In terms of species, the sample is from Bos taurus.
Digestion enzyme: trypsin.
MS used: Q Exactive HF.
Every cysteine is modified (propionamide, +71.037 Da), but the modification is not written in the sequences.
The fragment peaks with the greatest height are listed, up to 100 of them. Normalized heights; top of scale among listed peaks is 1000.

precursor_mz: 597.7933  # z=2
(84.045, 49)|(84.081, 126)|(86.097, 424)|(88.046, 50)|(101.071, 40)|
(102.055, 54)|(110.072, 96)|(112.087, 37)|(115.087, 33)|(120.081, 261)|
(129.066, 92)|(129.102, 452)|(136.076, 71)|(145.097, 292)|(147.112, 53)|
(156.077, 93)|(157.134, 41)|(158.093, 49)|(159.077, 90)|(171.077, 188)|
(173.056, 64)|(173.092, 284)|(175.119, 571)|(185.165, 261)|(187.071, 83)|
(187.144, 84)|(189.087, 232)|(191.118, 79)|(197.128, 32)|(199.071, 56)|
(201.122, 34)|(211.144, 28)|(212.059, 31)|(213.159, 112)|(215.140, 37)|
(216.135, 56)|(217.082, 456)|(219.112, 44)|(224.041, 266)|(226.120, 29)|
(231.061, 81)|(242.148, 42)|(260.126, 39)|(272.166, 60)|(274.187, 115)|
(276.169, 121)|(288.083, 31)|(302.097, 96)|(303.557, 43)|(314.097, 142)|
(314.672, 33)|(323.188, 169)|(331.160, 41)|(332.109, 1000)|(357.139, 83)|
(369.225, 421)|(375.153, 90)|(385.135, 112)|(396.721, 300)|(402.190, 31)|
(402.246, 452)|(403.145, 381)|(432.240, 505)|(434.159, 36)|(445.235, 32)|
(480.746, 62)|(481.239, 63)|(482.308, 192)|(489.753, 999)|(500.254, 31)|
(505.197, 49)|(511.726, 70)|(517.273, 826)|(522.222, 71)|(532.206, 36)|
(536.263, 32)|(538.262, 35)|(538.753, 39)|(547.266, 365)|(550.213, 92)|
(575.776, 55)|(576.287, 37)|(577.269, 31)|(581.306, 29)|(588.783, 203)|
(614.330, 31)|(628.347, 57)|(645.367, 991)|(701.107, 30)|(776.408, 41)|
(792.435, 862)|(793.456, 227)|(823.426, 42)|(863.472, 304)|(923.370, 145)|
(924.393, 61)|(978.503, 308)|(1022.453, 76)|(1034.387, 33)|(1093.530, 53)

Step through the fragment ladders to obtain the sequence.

For precursor m/z 597.7933 and charge 2+: neutral mass 1193.572 Da.

Beginning at water plus a proton (19.018), read the y ions from the C-terminus:
y1 175.119: +156.101 = R
y2 274.187: +99.068 = V
y3 402.246: +128.059 = Q
y4 517.273: +115.027 = D
y5 645.367: +128.094 = K
y6 792.435: +147.068 = F
y7 863.472: +71.037 = A
y8 978.503: +115.031 = D
y9 1093.530: +115.027 = D
From the last y ion up to MH+: 101.05 = T

b ions, from the N-terminus, starting at a proton (1.007):
b2 217.082: +216.075 = possibly D + T, or E + S
b3 332.109: +115.027 = D
b4 403.145: +71.036 = A
b5 550.213: +147.068 = F

The matched sequence, TDDAFKDQVR, has a theoretical mass of 1193.568 Da.

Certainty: 99%
Identified fragments: 332.109 = b3; 489.753 = y8++; 645.367 = y5; 792.435 = y6; 517.273 = y4; 175.119 = y1; 432.240 = y7++; 217.082 = b2; 402.246 = y3; 403.145 = b4; 547.266 = y9++; 978.503 = y8; 863.472 = y7; 396.721 = y6++; 120.081 = imm F; 189.087 = a2; 588.783 = prec-H2O++; 323.188 = y5++; 314.097 = b3-H2O; 84.081 = imm K-NH3; 276.169 = internal FK; 274.187 = y2; 385.135 = b4-H2O; 302.097 = internal DDA; 550.213 = b5; 375.153 = a4; 159.077 = internal DA-CO; 187.071 = internal DA; 231.061 = internal DD; 191.118 = internal AF-CO; 522.222 = a5; 481.239 = y8-NH3++; 480.746 = y8-H2O++; 628.347 = y5-NH3; 199.071 = b2-H2O; 1093.530 = y9; 158.093 = y1-NH3; 84.045 = imm Q-NH3; 219.112 = internal AF; 101.071 = imm Q; 538.753 = y9-NH3++; 112.087 = imm R-NH3; 532.206 = b5-H2O; 538.262 = y9-H2O++; 314.672 = y5-NH3++